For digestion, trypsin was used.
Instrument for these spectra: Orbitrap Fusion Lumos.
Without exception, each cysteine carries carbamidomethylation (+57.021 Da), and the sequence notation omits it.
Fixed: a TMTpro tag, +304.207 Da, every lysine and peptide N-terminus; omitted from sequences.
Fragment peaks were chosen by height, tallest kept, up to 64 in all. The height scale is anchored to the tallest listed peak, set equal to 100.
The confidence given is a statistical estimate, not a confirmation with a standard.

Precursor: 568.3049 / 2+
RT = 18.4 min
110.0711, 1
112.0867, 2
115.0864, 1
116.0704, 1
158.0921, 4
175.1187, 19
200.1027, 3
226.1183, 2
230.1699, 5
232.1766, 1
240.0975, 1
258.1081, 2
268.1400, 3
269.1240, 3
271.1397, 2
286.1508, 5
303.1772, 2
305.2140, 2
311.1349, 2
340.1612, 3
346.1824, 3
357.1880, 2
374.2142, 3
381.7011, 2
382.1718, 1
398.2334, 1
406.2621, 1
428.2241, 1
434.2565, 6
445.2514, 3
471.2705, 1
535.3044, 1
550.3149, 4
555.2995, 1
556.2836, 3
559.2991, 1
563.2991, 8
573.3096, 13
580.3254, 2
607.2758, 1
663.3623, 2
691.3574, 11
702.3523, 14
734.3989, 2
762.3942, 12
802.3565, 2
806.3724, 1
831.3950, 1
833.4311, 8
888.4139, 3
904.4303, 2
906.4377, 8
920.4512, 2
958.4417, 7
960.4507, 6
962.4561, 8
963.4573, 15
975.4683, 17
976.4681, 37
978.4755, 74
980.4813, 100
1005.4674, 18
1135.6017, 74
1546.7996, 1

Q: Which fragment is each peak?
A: 175.1187 y1 +R | 303.1772 y2 +Q | 374.2142 y3 +A | 445.2514 y4 +A | 573.3096 y5 +Q | 702.3523 y6 +E | 434.2565 b1 +E | 563.2991 b2 +E | 691.3574 b3 +Q | 762.3942 b4 +A | 833.4311 b5 +A | 158.0921 y1-NH3 | 286.1508 y2-NH3 | 357.1880 y3-NH3 | 428.2241 y4-NH3 | 556.2836 y5-NH3 | 406.2621 a1 | 535.3044 a2 | 663.3623 a3 | 734.3989 a4 | 559.2991 precursor-H2O^2 | 1135.6017 precursor | 271.1397 internal QAA | 112.0867 Imm-R-NH3 | 305.2140 intact tag

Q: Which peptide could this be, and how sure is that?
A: EEQAAQR, high

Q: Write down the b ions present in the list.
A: b1, b2, b3, b4 and b5.

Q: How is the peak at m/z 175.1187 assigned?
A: The peak at m/z 175.1187 comes from y1, that is, the last residue (R), charge 1+.

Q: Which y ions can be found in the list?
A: y1, y2, y3, y4, y5 and y6.